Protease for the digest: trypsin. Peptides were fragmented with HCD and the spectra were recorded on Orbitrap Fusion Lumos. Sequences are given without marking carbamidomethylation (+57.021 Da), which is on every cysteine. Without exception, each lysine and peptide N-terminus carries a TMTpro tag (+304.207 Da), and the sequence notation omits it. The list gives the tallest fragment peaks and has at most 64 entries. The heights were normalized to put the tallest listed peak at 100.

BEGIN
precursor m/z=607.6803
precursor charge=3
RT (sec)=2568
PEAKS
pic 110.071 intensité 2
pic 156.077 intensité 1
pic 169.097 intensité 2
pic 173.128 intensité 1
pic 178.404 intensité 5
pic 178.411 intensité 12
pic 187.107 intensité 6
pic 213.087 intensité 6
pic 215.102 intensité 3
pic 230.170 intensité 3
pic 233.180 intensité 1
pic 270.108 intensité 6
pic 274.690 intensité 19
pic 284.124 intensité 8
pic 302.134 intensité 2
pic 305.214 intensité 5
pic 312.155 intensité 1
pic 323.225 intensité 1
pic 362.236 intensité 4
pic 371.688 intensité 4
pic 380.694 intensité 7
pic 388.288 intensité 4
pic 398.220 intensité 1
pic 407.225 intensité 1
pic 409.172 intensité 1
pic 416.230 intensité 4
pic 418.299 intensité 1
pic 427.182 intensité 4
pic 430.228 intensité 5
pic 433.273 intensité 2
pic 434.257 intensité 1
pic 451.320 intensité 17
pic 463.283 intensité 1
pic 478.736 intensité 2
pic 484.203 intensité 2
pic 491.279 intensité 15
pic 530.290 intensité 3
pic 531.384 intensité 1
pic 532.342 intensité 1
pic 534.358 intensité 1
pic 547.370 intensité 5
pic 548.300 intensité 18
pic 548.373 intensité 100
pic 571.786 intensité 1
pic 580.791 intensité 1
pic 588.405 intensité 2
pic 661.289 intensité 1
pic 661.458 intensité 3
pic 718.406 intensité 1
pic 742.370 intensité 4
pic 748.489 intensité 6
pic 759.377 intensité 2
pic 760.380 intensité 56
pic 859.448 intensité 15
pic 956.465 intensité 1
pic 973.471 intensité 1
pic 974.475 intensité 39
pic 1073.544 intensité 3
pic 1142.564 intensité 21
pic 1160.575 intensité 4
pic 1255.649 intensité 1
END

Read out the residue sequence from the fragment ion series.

The precursor at m/z 607.6803, charge 3+, has a neutral mass of 1820.019 Da.

The y ladder begins at 19.018 (water plus a proton) and is read from the C-terminus:
y1 451.320: +432.302 = K(+304.21)
y2 548.373: +97.053 = P
y3 661.458: +113.085 = L/I
y4 748.489: +87.031 = S
Delta mass, final y ion to intact peptide (MH+): 1072.54 = an unread stretch

b ladder, read from the N-terminal end, beginning with a proton (1.007):
b1 362.236: +361.229 = G with the terminal +304.21
b2 491.279: +129.043 = E
b3 548.300: +57.021 = G
b5 760.380: +212.080 = a gap that fits D + P (order open)
b6 859.448: +99.068 = V
b7 974.475: +115.027 = D
b8 1073.544: +99.069 = V
b9 1160.575: +87.031 = S
The whole peptide (MH+ - H2O) lies 642.44 above the last b ion, matching an unread stretch

Reading, N- to C-terminus: GEG{212.080}VDVSLPK (unresolved stretches are given as masses). L stands for leucine or isoleucine, which have the same mass.

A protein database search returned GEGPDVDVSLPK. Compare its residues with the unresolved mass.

212.080 Da is PD, whose residues add up to 212.080.
Peptide mass: 1820.018 Da (calculated).

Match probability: 0.99
What each peak is:
451.320 y1
548.373 y2
274.690 y2^2
661.458 y3
748.489 y4
362.236 b1
491.279 b2
548.300 b3
760.380 b5
859.448 b6
974.475 b7
1073.544 b8
1160.575 b9
530.290 b3-H2O
742.370 b5-H2O
956.465 b7-H2O
1142.564 b9-H2O
1255.649 b10-H2O
463.283 a2
169.097 VS-H2O internal
187.107 VS internal
213.087 PD internal
215.102 DV internal
270.108 GPD internal
284.124 EGP internal
302.134 DVS internal
312.155 PDV internal
427.182 PDVD internal
305.214 tag ion